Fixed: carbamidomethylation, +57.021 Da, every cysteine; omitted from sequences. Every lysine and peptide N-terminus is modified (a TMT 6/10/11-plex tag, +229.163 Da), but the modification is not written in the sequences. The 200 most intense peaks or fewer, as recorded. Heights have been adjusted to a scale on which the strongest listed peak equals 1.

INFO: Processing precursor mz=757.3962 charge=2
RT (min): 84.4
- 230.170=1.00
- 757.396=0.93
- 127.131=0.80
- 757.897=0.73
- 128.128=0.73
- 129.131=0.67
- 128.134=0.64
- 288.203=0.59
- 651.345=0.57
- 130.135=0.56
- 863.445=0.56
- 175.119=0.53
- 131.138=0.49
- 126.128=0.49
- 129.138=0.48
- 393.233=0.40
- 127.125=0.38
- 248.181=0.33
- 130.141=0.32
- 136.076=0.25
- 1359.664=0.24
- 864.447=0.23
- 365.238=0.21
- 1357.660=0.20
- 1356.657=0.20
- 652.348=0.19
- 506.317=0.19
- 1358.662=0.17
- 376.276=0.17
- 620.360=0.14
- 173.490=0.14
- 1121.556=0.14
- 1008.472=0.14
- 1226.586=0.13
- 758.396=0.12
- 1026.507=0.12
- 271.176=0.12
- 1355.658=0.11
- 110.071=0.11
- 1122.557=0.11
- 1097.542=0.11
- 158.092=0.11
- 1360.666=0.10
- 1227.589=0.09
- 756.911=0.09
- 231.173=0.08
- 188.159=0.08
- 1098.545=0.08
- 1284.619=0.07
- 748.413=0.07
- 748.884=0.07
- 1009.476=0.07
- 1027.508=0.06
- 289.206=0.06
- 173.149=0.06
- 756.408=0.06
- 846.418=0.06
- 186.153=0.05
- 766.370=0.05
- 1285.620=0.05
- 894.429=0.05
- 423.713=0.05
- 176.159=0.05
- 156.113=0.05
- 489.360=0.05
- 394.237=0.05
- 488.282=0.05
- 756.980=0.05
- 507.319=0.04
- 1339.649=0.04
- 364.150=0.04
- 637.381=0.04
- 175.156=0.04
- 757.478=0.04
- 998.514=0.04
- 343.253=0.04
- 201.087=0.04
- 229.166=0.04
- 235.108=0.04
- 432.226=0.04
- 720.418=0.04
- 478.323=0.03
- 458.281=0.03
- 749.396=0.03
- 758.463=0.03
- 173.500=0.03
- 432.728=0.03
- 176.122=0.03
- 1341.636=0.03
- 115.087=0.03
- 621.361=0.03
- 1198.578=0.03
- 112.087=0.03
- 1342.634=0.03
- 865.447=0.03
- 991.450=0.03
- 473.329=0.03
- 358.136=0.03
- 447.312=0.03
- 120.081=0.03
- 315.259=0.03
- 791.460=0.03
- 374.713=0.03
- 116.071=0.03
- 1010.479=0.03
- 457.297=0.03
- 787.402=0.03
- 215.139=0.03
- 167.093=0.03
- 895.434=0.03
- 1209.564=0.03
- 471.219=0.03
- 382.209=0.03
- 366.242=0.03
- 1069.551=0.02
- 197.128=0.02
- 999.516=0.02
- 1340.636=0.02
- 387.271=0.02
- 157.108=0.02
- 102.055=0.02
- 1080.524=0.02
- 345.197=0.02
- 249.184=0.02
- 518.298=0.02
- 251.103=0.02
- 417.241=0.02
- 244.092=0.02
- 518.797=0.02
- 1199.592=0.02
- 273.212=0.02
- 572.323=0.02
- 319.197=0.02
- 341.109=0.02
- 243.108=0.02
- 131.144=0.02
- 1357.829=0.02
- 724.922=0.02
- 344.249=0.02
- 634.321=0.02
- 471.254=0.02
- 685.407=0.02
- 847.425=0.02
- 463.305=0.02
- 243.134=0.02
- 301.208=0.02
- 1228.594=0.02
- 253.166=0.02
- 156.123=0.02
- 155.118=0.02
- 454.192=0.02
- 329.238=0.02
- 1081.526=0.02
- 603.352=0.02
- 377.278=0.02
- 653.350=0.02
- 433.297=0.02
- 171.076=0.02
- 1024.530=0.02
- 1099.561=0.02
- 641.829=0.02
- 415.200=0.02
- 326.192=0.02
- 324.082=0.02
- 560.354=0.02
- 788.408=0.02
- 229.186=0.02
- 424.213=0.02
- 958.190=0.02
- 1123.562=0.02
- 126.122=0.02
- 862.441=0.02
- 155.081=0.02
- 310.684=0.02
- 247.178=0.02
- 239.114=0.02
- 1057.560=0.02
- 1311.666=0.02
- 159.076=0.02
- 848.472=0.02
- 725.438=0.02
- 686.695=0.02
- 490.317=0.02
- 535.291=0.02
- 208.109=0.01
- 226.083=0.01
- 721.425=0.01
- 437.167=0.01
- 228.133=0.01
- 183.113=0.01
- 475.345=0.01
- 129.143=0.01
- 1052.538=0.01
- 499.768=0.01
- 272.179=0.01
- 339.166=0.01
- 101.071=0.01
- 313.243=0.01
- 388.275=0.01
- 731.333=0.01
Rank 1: YLNQDYAELR - 99%
PTMs: only the fixed ones
Elemental formula: C65[13C]4H105N16[15N]O21
Mass error: +0.2 ppm
Share of listed intensity explained: 77%
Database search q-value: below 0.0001
Residues the ladder does not order: none
Peak annotations: 101.071 = imm(Q) | 102.055 = imm(E) | 112.087 = imm(R-NH3) | 126.122 = reporter | 126.128 = reporter | 127.125 = reporter | 127.131 = reporter | 128.128 = reporter | 128.134 = reporter | 129.131 = reporter | 129.138 = reporter | 129.143 = reporter | 130.135 = reporter | 130.141 = reporter | 131.138 = reporter | 131.144 = reporter | 136.076 = imm(Y) | 157.108 = y_1-H2O+ | 158.092 = y_1-NH3+ | 175.119 = y_1+ | 176.122 = y_1+ 13C | 201.087 = int AE | 215.139 = int EL-CO | 228.133 = int LN | 230.170 = intact tag | 231.173 = intact tag 13C | 235.108 = int YA | 243.108 = int NQ | 243.134 = int EL | 244.092 = int QD | 271.176 = y_2-NH3+ | 272.179 = y_2-NH3+ 13C | 288.203 = y_2+ | 289.206 = y_2+ 13C | 358.136 = int NQD | 364.150 = int YAE | 365.238 = a_1+ | 366.242 = a_1+ 13C | 393.233 = b_1+ | 394.237 = b_1+ 13C | 417.241 = y_3+ | 471.219 = int LNQD | 471.254 = y_4-NH3+ | 478.323 = a_2+ | 488.282 = y_4+ | 506.317 = b_2+ | 507.319 = b_2+ 13C | 620.360 = b_3+ | 621.361 = b_3+ 13C | 634.321 = y_5-NH3+ | 651.345 = y_5+ | 652.348 = y_5+ 13C | 653.350 = y_5+ 13C2 | 720.418 = a_4+ | 721.425 = a_4+ 13C | 748.413 = b_4+ | 748.884 = p-NH3++ | 757.396 = p++ | 757.897 = p++ 13C | 758.396 = p++ 13C2 | 766.370 = y_6+ | 846.418 = b_5-NH3+ | 847.425 = b_5-NH3+ 13C | 863.445 = b_5+ | 864.447 = b_5+ 13C | 865.447 = b_5+ 13C2 | 894.429 = y_7+ | 895.434 = y_7+ 13C | 991.450 = y_8-NH3+ | 998.514 = a_6+ | 999.516 = a_6+ 13C | 1008.472 = y_8+ | 1009.476 = y_8+ 13C | 1010.479 = y_8+ 13C2 | 1026.507 = b_6+ | 1027.508 = b_6+ 13C | 1069.551 = a_7+ | 1080.524 = b_7-NH3+ | 1081.526 = b_7-NH3+ 13C | 1097.542 = b_7+ | 1098.545 = b_7+ 13C | 1121.556 = y_9+ | 1122.557 = y_9+ 13C | 1123.562 = y_9+ 13C2 | 1209.564 = b_8-NH3+ | 1226.586 = b_8+ | 1227.589 = b_8+ 13C | 1228.594 = b_8+ 13C2

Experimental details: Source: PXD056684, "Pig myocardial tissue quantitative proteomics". The biological source of the sample is Sus scrofa domesticus. Experimental condition: strain: Large White; material: myocardial tissue. Cleaved with trypsin. Data were collected with HCD fragmentation on Orbitrap Fusion.